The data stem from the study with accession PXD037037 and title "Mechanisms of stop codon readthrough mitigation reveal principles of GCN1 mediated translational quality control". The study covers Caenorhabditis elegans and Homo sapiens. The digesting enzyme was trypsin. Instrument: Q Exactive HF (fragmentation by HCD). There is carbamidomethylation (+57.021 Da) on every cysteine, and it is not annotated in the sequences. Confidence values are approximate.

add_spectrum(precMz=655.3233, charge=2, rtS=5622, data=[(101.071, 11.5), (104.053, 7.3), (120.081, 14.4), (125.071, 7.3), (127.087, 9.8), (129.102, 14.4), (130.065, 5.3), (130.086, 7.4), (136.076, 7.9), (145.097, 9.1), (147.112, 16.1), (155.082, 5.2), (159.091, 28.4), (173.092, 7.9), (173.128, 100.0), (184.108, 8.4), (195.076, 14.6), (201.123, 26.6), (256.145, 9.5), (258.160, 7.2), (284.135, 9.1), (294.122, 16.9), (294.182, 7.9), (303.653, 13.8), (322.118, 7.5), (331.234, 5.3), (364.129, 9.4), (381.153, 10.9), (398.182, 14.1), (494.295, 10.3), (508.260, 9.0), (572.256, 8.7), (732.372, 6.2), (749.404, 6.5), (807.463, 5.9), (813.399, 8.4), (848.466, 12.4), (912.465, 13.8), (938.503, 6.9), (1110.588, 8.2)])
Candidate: NPWVQIM[+15.9949]MFK
Confidence in the match: 0.55
Alternatives: NPWVQIMM[+15.9949]FK, 0.45
Same sequence; the site is what is uncertain.
Source protein: Small ribosomal subunit protein mS25 (MRPS25, P82663)
Position in protein: 59-68
Neutral mass: 1308.632 Da
Peak identities, taking the likeliest candidate: 101.07 imm Q | 104.05 imm M | 120.08 imm F | 129.10 y1-H2O | 130.09 y1-NH3 | 147.11 y1 | 159.09 imm W | 184.11 a2 | 195.08 b2-NH3 | 294.18 y2 | 381.15 b3-NH3 | 398.18 b3 | 508.26 y4-CH4SO | 572.26 y4 | 749.40 y6-CH4SO | 813.40 y6 | 848.47 y7-CH4SO | 912.47 y7
Likely also present: TVTAMDVVYALK (2+, m/z 655.85): 201.12 b2 | 331.23 y3 | 494.30 y4 | 807.46 y7 | 938.50 y8 | 1110.59 y10